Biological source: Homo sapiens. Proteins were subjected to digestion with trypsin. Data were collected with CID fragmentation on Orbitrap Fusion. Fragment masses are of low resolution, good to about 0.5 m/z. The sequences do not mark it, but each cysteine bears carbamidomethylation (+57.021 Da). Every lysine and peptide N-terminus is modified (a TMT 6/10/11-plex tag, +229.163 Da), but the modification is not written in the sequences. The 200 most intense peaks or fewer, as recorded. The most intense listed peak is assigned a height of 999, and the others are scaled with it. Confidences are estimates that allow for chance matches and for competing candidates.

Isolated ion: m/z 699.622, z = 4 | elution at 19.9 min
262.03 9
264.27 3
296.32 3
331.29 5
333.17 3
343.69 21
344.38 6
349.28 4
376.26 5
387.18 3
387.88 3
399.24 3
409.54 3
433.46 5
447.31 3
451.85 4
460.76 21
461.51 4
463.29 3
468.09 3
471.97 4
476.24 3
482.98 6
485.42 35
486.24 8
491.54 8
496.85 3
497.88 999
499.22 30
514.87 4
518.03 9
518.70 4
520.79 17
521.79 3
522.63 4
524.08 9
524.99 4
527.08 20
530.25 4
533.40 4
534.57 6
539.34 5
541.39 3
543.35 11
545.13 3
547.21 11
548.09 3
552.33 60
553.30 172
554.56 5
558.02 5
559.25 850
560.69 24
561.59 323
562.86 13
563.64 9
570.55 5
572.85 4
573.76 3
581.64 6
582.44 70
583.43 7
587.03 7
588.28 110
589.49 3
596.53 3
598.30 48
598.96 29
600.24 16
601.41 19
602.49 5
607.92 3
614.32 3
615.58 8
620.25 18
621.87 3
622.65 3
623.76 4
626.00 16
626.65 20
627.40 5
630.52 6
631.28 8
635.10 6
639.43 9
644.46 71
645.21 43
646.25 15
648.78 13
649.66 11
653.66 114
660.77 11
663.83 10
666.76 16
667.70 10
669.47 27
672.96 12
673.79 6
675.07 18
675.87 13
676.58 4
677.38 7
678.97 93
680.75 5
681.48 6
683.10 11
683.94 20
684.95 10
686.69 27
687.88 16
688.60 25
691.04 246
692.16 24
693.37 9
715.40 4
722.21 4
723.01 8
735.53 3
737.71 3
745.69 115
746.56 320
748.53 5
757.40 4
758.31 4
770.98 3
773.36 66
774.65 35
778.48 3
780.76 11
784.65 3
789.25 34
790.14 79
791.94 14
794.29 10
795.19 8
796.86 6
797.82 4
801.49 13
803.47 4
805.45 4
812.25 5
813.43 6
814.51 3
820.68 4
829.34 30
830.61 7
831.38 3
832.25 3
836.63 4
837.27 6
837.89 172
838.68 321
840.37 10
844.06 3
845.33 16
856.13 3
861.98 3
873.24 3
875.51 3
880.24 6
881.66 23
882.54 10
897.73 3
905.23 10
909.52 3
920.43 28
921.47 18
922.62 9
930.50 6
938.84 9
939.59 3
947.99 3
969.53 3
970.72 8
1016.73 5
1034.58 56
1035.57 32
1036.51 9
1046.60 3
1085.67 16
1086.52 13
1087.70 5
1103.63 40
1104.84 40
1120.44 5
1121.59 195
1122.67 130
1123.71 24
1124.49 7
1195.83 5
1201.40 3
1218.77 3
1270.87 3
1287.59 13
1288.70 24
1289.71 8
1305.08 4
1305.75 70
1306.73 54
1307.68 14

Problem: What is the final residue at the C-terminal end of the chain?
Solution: K (lysine).

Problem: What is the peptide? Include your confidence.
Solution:
1. TLEAEFNSPSPPTPEPGEGPRK: near certain

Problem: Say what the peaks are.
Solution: 485.42 -> y7++, 497.88 -> y12+++, 553.30 -> y14-H2O+++ or y14-NH3+++, 559.25 -> y14+++, 561.59 -> b8++, 588.28 -> y15+++, 644.46 -> b4+, 653.66 -> b10++, 669.47 -> y4-NH3+, 745.69 -> y12++, 773.36 -> b5+, 837.89 -> y14++, 881.66 -> y15++, 920.43 -> b6+, 921.47 -> b6+ 13C, 1034.58 -> b7+, 1035.57 -> b7+ 13C, 1121.59 -> b8+, 1122.67 -> b8+ 13C, 1288.70 -> b10-NH3+, 1289.71 -> b10-NH3+ 13C, 1305.75 -> b10+, 1306.73 -> b10+ 13C

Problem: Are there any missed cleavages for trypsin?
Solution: Cleavage did not occur after R21; the total is 1.